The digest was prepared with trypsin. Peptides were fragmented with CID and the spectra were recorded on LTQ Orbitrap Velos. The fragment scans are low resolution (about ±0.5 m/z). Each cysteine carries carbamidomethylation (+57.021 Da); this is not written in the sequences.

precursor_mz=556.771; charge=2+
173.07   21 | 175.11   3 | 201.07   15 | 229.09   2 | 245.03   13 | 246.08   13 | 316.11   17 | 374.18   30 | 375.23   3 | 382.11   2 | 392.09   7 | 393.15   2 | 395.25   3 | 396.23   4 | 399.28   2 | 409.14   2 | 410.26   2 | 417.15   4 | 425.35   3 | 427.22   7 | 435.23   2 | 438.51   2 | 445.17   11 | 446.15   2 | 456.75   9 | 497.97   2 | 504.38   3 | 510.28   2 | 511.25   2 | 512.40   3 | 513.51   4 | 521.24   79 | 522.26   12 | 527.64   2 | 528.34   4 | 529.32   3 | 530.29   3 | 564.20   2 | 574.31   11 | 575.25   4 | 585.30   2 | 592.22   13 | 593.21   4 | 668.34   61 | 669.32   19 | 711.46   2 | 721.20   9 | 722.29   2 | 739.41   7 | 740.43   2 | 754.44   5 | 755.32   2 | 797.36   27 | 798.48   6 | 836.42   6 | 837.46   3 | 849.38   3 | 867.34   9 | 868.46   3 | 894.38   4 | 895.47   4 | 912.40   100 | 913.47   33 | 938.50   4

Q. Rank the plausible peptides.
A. SLDEFFQAR 0.99

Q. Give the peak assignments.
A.
173.07: a2
175.11: y1
201.07: b2
229.09: y2-NH3
246.08: y2
316.11: b3
374.18: y3
375.23: y3 iso1
417.15: a4
427.22: b4-H2O
445.17: b4
446.15: b4 iso1
456.75: y7 2+
521.24: y4
522.26: y4 iso1
564.20: a5
574.31: b5-H2O
575.25: b5-H2O iso1
592.22: b5
593.21: b5 iso1
668.34: y5
669.32: y5 iso1
721.20: b6-H2O
722.29: b6-H2O iso1
739.41: b6
740.43: b6 iso1
797.36: y6
798.48: y6 iso1
849.38: b7-H2O
867.34: b7
868.46: b7 iso1
894.38: y7-H2O
912.40: y7
913.47: y7 iso1
938.50: b8

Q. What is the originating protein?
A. Phosphoenolpyruvate-protein phosphotransferase (ptsI, Q600I5, Mesomycoplasma hyopneumoniae), residues 397 to 405.

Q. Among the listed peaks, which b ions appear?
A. b2, b3, b4, b5, b6, b7 and b8.